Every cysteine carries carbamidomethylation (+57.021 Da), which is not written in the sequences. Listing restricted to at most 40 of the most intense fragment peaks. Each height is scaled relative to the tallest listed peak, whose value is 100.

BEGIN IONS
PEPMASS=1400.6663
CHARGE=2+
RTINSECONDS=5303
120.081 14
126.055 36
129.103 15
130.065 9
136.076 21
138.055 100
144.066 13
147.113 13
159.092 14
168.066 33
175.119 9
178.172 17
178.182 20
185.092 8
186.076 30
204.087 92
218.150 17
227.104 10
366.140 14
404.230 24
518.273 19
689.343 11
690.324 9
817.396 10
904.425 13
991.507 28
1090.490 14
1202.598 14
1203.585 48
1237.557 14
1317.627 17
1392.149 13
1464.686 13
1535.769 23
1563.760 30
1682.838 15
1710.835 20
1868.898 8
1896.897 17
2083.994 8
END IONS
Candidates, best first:
* SGPFGQ[+0.9840]IFRPDNFVFGQ[+0.9840]SGAGNNWAK, probability 85%
* something unlisted, probability 15%
Mods: deamidation on Q6 and deamidation on Q17 | Calculated mass: 2799.3041 Da | Precursor mass error: +5.0 ppm | Observed mass: 2799.318 Da | Order not shown by the fragments: S1-R9, P10-D11, G16-Q17, G19-A20, G21-N22
Matched peaks: 1203.59 -> b11, 1563.76 -> b14, 991.51 -> b9, 404.23 -> y3, 1535.77 -> a14, 1710.84 -> b15, 518.27 -> y4, 1317.63 -> b12, 218.15 -> y2, 1896.90 -> b17, 129.10 -> y1-H2O, 1682.84 -> a15, 159.09 -> imm W, 120.08 -> imm F, 1237.56 -> y12, 1090.49 -> y11, 1464.69 -> b13, 904.43 -> y9, 1392.15 -> precursor-NH3^2+, 147.11 -> y1, 689.34 -> y6, 817.40 -> y8, 1868.90 -> a17

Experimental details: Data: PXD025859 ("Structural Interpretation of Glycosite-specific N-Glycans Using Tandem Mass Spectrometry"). Sample conditions: organism: Mus musculus; material: brain; treatment: sialidase. Protease: trypsin. Setup: Orbitrap Fusion Lumos, HCD.